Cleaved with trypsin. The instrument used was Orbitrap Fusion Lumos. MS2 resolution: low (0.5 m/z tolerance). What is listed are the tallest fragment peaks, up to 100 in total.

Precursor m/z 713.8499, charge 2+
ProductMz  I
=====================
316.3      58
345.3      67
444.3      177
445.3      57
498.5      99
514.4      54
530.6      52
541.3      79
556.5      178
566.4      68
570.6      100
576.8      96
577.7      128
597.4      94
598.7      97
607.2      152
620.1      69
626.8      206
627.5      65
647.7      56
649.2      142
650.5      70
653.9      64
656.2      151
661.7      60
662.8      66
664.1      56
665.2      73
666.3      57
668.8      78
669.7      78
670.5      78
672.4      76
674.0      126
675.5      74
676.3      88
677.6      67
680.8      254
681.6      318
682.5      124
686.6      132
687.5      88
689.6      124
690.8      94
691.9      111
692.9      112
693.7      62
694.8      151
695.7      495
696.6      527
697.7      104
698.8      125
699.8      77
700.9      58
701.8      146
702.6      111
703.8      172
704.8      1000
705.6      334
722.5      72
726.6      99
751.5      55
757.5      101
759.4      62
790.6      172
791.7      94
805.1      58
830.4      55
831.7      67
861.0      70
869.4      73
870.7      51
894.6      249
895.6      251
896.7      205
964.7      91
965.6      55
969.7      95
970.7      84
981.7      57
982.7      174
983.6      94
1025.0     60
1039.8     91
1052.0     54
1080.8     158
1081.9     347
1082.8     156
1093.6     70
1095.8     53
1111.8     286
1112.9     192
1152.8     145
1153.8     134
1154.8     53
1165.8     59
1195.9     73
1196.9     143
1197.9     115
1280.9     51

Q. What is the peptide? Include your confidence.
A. WESQGIEVHVDK - 98%

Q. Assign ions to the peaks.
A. y4 = 498.5, y5 = 597.4, y6 = 726.6, y10 = 1111.8, y10^2 = 556.5, b2 = 316.3, b7 = 830.4, b10 = 1165.8, b11 = 1280.9, b4-NH3 = 514.4, parent-H2O^2 = 704.8, y10 13C = 1112.9

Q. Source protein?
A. SLH domain-containing protein (SELMODRAFT_63515, D8R7P8), residues 364 to 375.